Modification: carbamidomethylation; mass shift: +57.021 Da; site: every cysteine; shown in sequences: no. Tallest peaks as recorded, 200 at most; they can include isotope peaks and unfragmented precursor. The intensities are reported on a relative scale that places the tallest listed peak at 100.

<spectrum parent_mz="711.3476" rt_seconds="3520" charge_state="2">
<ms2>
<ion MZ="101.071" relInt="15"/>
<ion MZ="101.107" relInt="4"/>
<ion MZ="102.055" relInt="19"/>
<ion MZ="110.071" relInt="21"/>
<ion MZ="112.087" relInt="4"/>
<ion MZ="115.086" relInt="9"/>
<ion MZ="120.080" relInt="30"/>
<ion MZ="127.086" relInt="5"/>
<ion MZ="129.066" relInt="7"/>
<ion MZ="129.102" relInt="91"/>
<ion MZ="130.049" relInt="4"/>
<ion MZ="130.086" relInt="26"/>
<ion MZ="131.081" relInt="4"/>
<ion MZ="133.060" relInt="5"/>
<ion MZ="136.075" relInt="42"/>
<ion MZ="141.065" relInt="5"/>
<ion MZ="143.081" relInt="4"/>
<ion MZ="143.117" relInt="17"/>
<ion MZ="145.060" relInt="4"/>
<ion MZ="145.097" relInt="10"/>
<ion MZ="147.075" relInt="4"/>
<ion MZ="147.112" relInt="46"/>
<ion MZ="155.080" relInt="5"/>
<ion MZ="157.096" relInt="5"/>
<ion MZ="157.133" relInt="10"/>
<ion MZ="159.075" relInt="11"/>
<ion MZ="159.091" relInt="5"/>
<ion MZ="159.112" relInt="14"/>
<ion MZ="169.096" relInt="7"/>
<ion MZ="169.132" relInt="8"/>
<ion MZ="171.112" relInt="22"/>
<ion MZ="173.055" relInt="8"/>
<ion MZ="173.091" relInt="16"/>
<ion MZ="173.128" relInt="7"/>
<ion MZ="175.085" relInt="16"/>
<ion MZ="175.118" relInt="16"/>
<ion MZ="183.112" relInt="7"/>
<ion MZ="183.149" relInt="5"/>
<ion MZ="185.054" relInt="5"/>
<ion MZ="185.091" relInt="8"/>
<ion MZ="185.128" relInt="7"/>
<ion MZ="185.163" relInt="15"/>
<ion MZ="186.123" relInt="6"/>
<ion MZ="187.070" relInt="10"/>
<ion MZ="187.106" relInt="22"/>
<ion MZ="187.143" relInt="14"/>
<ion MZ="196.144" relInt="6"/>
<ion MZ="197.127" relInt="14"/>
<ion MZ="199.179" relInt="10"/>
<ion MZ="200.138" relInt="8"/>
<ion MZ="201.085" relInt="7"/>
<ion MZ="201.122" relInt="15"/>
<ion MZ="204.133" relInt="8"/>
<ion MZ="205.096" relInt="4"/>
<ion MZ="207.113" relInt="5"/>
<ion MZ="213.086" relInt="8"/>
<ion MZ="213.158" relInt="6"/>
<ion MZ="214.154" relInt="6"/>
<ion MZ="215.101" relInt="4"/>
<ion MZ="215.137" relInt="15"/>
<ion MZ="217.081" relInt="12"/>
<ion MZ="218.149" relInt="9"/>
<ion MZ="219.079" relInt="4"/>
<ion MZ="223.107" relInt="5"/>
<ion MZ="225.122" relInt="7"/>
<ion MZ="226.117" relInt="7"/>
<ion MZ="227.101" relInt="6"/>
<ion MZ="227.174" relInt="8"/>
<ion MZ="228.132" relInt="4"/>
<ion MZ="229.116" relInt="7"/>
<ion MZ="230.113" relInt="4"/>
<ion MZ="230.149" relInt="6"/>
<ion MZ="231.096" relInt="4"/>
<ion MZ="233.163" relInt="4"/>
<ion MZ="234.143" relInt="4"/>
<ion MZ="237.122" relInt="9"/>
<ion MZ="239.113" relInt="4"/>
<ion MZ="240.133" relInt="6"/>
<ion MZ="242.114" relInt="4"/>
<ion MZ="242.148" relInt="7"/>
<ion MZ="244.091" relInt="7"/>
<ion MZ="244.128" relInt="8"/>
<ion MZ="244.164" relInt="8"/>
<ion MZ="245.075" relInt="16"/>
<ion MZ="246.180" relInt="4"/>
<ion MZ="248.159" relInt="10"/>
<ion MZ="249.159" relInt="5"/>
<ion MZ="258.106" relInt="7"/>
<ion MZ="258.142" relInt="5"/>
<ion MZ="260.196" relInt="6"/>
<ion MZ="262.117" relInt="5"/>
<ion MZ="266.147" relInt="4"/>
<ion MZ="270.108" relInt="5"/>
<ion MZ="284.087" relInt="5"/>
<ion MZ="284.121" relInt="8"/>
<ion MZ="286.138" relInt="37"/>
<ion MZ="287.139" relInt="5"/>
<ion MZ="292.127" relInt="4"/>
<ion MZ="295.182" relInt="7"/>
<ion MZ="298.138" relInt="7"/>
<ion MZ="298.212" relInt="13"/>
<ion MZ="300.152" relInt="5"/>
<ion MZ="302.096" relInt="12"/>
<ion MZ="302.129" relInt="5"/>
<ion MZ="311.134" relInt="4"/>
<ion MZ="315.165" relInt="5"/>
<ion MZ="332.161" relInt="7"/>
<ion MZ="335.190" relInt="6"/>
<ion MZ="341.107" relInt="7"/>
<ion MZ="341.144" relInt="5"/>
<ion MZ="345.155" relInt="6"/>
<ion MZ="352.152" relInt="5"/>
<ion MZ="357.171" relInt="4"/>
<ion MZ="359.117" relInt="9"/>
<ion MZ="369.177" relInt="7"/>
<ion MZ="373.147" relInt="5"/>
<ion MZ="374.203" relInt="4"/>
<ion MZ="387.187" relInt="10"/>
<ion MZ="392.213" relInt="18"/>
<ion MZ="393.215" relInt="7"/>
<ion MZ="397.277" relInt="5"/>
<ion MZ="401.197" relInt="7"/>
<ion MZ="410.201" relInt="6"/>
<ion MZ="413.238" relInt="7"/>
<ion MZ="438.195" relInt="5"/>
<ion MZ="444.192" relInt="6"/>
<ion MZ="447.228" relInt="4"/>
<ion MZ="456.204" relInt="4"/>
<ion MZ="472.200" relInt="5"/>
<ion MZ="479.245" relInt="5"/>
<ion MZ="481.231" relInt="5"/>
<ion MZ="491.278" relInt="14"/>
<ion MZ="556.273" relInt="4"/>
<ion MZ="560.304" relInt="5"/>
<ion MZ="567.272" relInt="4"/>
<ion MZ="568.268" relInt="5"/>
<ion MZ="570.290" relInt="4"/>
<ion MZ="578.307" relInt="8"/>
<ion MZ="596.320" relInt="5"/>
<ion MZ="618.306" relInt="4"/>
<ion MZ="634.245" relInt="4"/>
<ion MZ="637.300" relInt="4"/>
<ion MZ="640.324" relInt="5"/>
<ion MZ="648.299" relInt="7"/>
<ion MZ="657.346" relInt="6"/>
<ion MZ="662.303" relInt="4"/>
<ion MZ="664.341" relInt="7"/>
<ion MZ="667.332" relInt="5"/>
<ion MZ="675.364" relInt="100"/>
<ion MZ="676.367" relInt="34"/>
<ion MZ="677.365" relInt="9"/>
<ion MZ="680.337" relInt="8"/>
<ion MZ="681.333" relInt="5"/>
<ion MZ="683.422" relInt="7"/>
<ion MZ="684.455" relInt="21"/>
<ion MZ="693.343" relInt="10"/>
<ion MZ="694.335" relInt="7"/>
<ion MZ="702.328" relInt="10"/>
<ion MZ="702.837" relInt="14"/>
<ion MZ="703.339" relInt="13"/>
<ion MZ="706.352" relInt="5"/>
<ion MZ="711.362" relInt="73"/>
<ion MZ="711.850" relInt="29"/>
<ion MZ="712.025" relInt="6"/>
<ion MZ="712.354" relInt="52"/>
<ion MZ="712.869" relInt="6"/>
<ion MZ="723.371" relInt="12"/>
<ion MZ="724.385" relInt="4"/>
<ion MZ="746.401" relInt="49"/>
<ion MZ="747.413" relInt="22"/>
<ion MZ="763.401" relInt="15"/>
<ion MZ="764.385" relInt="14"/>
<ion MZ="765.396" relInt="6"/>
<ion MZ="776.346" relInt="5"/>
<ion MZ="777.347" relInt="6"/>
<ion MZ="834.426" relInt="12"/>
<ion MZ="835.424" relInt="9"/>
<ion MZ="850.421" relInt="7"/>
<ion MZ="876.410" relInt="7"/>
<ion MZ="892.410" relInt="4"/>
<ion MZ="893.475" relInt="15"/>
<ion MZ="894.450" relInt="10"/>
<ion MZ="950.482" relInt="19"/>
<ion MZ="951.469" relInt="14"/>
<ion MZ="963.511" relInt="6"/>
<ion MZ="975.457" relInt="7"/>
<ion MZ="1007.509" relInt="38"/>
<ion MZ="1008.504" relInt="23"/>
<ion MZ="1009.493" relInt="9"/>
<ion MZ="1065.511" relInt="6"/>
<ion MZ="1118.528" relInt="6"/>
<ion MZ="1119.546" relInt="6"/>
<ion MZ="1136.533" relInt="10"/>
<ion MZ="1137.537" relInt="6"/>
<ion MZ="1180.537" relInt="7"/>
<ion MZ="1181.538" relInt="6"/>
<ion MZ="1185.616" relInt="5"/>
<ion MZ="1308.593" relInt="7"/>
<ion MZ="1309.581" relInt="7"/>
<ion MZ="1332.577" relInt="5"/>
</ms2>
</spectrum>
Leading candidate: LGDEGGFAPSVGSTK
How sure: very high
Alternatives: none close
PTMs: none
Calculated mass: 1420.6834 Da
Precursor error: -2.0 ppm
Share of listed intensity explained: 36%
Bonds covered: 14 of 14
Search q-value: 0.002
Residues the ladder does not order: none
Peak assignments:
- 101.11: imm K
- 102.06: imm E
- 120.08: imm F
- 129.10: y1-H2O
- 130.09: y1-NH3
- 143.12: a2
- 147.11: y1
- 171.11: b2
- 226.12: int SVG-H2O
- 230.15: y2-H2O
- 244.09: int EGG
- 244.13: int SVG
- 248.16: y2
- 258.14: a3
- 262.12: int GGF
- 284.09: int GDE-H2O
- 286.14: b3
- 287.14: b3 M+1
- 302.10: int GDE
- 335.19: y3
- 359.12: int GDEG
- 374.20: y4-H2O
- 392.21: y4
- 393.22: y4 M+1
- 472.20: b5
- 491.28: y5
- 560.30: y6-H2O
- 578.31: y6
- 657.35: y7-H2O
- 675.36: y7
- 676.37: y7 M+1
- 677.37: y7 M+2
- 702.84: precursor-NH3 2+
- 703.34: precursor-NH3 2+ M+1
- 746.40: y8
- 893.48: y9
- 950.48: y10
- 1007.51: y11
- 1008.50: y11 M+1
- 1308.59: y14

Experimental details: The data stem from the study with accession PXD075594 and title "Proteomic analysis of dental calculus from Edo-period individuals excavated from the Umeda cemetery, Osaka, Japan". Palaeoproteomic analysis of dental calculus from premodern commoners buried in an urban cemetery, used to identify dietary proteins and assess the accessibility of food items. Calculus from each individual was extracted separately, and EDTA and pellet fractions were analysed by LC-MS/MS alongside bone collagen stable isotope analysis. Recorded for this sample: organism: Homo sapiens; material: dental calculus (archaeological). Digestion was done with trypsin. Instrument used: Q Exactive Plus. Fragmentation used: HCD.